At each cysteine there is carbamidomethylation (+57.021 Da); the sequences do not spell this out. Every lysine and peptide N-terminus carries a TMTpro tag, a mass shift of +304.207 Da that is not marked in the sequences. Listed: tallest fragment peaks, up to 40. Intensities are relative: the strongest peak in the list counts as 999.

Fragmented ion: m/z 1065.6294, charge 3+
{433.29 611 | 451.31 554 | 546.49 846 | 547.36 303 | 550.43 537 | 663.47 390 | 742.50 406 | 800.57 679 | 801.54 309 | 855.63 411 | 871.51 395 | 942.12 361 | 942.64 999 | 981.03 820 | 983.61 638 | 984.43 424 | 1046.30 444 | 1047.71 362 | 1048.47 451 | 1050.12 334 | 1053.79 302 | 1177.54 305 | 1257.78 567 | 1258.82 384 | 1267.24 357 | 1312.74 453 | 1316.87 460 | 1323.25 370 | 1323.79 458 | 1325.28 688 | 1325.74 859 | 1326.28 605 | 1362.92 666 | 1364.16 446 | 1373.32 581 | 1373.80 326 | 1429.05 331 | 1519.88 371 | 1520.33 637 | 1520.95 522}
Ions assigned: 451.31 is y1 | 550.43 is y2 | 663.47 is y3 | 800.57 is y4 | 871.51 is y5 | 942.64 is y6 | 1257.78 is y9 | 942.12 is y16++ | 1325.74 is y23++ | 433.29 is b1 | 546.49 is b2 | 742.50 is b4 | 855.63 is b5 | 983.61 is b6 | 1312.74 is b9 | 1323.25 is b23++ | 547.36 is b2 iso1 | 801.54 is y4 iso1 | 984.43 is b6 iso1 | 1258.82 is y9 iso1
Candidates: {"QIPVLQTNNGPSLTGLTTIAAHLVK": "near certain"}
Elemental formula: C131[13C]14H246N34[15N]4O41
Calculated mass: 3193.8684 Da
Share of listed intensity explained: 53%
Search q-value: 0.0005
Residues whose order the peaks leave open: P3-V4, T7-N9, G10-L16, T17-I19

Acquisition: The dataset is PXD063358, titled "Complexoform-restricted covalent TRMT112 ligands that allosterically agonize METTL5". The sample analysed here came from Homo sapiens. The sample was digested using trypsin. Ion dissociation was performed by CID. Fragment tolerance: 0.5 m/z.